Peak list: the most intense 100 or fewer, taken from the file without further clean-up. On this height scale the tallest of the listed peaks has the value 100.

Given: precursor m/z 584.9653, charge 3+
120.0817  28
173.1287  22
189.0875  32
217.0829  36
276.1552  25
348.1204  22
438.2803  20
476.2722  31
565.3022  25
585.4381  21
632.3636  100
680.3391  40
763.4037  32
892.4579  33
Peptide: SEMLTVLSEMGVTVEK - fairly confident, 90%
Modified residues: none | Calculated monoisotopic mass: 1751.8685 Da | Bond coverage: 7 of 15 | Protein's organism: Brucella abortus | Order taken from the database: S1-E2, L4-S8, G11-V12, T13-V14, E15-K16
Interpreted peaks:
m/z 632.3636: y(6)
m/z 217.0829: b(2)
m/z 892.4579: y(8)
m/z 763.4037: y(7)
m/z 189.0875: a(2)
m/z 476.2722: y(4)
m/z 276.1552: y(2)
m/z 348.1204: b(3)

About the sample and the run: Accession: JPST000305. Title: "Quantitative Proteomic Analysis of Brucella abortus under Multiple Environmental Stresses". Sample: Brucella abortus. The sample: strain: 104-M; material: cells. Enzyme used for proteolysis: trypsin. Acquired on Q Exactive.